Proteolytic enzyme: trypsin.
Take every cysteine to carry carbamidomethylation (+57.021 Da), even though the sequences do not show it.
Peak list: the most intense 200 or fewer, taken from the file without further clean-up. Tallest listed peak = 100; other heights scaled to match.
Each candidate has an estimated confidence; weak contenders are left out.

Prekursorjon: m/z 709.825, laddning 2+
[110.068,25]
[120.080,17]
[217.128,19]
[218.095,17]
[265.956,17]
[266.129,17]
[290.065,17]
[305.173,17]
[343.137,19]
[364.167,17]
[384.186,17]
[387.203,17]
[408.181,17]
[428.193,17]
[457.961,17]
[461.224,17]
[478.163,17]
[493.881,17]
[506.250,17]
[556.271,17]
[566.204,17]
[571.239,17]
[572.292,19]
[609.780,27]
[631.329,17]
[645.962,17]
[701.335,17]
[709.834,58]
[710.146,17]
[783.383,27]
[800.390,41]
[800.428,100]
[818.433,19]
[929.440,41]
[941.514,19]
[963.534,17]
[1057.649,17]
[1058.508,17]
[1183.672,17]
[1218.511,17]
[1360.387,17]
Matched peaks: 929.440 -> y7; 1058.508 -> y8; 1218.511 -> y9; 783.383 -> y6-NH3; 343.137 -> b3-H2O; 120.080 -> immonium F
Likeliest peptide: ISCEEPFSFFR (prob. 0.90)
Calculated monoisotopic mass: 1417.6336 Da; Explained intensity: 15%; Cleavages seen: 3 of 10; Precursor neutral mass: 1417.635 Da